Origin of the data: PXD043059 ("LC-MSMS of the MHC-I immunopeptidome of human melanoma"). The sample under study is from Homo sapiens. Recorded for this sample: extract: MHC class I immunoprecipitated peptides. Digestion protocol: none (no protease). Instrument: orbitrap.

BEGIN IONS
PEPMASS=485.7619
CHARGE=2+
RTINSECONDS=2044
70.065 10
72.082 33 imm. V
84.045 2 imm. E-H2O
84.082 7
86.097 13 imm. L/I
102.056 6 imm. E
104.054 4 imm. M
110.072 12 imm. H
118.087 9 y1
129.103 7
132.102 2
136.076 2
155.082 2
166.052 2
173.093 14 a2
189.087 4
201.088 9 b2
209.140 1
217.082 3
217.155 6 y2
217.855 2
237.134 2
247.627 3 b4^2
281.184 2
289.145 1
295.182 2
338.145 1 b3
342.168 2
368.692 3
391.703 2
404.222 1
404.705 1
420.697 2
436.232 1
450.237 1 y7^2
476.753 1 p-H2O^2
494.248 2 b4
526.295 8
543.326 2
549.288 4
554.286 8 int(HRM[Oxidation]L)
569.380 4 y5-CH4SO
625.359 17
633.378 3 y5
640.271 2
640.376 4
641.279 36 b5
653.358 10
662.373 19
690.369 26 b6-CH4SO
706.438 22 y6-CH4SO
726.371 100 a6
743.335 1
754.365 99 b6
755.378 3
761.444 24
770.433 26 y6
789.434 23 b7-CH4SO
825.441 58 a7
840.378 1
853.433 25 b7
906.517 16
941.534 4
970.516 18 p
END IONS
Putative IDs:
1. AEHRM[Oxidation]LVV [high, 99%]
Elemental formula: C41H71N13O12S | Mass error: +2.7 ppm | Share of listed intensity explained: 76% | Backbone bonds with an ion: 7 of 7 | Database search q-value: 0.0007 | Organism: Homo sapiens | Neutral mass: 969.509 Da | Residues whose order the peaks leave open: none